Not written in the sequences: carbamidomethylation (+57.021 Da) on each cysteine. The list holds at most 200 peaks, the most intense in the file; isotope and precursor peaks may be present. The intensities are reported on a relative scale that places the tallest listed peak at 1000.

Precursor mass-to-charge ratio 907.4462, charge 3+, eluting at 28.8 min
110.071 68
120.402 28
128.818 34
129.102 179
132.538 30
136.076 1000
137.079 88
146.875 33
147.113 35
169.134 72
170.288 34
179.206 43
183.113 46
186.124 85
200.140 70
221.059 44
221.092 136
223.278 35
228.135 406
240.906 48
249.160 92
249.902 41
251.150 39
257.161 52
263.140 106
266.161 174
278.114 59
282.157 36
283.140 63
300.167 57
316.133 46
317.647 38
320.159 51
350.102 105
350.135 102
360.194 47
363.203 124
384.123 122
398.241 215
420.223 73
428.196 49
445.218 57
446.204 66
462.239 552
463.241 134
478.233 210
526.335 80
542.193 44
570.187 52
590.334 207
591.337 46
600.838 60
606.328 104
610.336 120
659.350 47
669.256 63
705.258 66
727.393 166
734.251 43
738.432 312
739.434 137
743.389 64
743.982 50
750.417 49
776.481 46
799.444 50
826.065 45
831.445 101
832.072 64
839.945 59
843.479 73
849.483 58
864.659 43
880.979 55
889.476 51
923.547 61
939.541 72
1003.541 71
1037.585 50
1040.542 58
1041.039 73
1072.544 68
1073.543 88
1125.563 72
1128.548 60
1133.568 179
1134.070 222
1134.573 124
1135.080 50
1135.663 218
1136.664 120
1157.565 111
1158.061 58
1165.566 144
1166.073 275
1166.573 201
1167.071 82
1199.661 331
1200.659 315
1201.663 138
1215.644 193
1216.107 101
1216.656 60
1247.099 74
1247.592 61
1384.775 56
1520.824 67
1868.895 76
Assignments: 136.08 is imm. Y, 462.24 is y4, 228.14 is b3, 1199.66 is y10, 1200.66 is y10 M+1, 738.43 is internal PVYLHK, 1166.07 is y20 2+ M+1, 1134.07 is y20-CH4SO 2+ M+1, 1135.66 is y10-CH4SO, 398.24 is y4-CH4SO, 590.33 is y5, 1166.57 is y20 2+ M+2, 129.10 is y1-H2O, 1133.57 is y20-CH4SO 2+, 727.39 is y6, 1165.57 is y20 2+, 1201.66 is y10 M+2, 739.43 is internal PVYLHK M+1, 463.24 is y4 M+1, 1134.57 is y20-CH4SO 2+ M+2, 384.12 is internal M(diox)GY, 1136.66 is y10-CH4SO M+1, 610.34 is internal PVYLH, 350.10 is internal GEM(diox), 350.14 is internal YGE, 831.45 is y14 2+, 137.08 is imm. Y M+1, 1167.07 is y20 2+ M+3, 526.34 is y5-CH4SO, 1247.10 is y21 2+, 1041.04 is y18-CH4SO 2+ M+1, 939.54 is y8-CH4SO, 1003.54 is y8, 200.14 is a3, 110.07 is imm. H, 1072.54 is y18 2+, 1247.59 is y21 2+ M+1, 1128.55 is y19-NH3 2+, 1040.54 is y18-CH4SO 2+, 300.17 is internal NGK, 1384.78 is y12, 880.98 is y15 2+, 320.16 is internal GYV, 799.44 is y14-CH4SO 2+, 1135.08 is y20-CH4SO 2+ M+3, 360.19 is internal PVY, 776.48 is y7-CH4SO, 591.34 is y5 M+1, 316.13 is internal PM(ox)A, 147.11 is y1
Best match: GGIYGEM(diox)GYVYNGKPVYLHKPM(ox)AK
ID confidence: 45%
Alternatives: GGLYGEM(diox)GYVYNGKPVYLHKPM(ox)AK (confidence 45%)
The I/L forms fit the peaks equally well.
Precursor neutral mass: 2719.317 Da

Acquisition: The sample was taken from Prevotella intermedia ATCC 25611 = DSM 20706. Sample conditions: strain: ATCC 25611. The proteins were cleaved with trypsin. Note that the instrument was Orbitrap Fusion Lumos.